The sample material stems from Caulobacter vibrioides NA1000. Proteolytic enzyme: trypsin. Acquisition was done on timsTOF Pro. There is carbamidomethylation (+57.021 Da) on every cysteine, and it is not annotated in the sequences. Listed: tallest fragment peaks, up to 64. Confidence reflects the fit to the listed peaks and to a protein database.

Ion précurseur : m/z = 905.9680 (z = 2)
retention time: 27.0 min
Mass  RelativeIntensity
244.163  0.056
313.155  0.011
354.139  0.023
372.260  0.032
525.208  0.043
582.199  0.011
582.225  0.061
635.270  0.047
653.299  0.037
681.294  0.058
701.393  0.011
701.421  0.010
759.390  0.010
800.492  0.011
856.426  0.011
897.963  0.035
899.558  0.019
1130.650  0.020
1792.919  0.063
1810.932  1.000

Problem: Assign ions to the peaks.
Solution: y2 +PK (244.163) | y3 +K (372.260) | y6 +TEV (701.421) | y7 +V (800.492) | y8 +V (899.558) | y11 +GSS (1130.650) | b4 (354.139) | b6 +GN (525.208) | b7 +G (582.225) | b8 +V (681.294) | a8 (653.299) | parent (1810.932)

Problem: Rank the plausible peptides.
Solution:
1. (-17.03)-QGGQGNGVGSSVVTEVKPK | firm, 99%

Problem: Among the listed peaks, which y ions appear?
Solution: y2, y3, y6, y7, y8 and y11.

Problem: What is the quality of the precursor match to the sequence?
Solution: A theoretical m/z of 905.9683 puts the error at -0.4 ppm.